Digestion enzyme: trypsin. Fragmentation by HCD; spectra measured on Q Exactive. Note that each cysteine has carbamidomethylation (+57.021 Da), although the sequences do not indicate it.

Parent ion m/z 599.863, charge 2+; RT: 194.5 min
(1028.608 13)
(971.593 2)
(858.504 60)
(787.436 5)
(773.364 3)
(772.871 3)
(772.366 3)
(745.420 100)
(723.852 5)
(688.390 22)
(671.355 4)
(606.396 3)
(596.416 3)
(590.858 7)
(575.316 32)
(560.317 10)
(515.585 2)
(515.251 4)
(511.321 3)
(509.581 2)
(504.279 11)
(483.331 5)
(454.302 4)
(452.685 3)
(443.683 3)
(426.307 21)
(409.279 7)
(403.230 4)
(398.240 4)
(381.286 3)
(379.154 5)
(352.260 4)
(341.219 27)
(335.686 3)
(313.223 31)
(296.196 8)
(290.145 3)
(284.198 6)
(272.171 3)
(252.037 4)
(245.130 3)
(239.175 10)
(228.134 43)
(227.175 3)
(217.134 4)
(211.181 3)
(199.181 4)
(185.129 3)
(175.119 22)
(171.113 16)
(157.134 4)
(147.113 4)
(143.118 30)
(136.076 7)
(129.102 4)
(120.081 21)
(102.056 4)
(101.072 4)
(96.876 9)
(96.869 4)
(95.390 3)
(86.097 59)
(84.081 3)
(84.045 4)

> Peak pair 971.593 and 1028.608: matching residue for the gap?
Between the peaks lies a gap of 57.015, matching glycine (G), for which the residue mass is 57.021.

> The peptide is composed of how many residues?
12 residues long.

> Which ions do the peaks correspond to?
175.119: y1 +R, 290.145: y2 +D, 403.230: y3 +L, 504.279: y4 +T, 575.316: y5 +A, 745.420: y7 +GI, 858.504: y8 +L, 971.593: y9 +L, 1028.608: y10 +G, 171.113: b2 +GL, 228.134: b3 +G, 341.219: b4 +L, 454.302: b5 +L, 511.321: b6 +G, 606.396: b7-H2O, 143.118: a2, 313.223: a4, 426.307: a5, 483.331: a6, 590.858: prec-H2O++, 157.134: int IA-CO, 185.129: int IA, 199.181: int LL-CO, 227.175: int LL, 284.198: int LGL, 86.097: imm L/I

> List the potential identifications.
1. GLGLLGIATLDR | 99%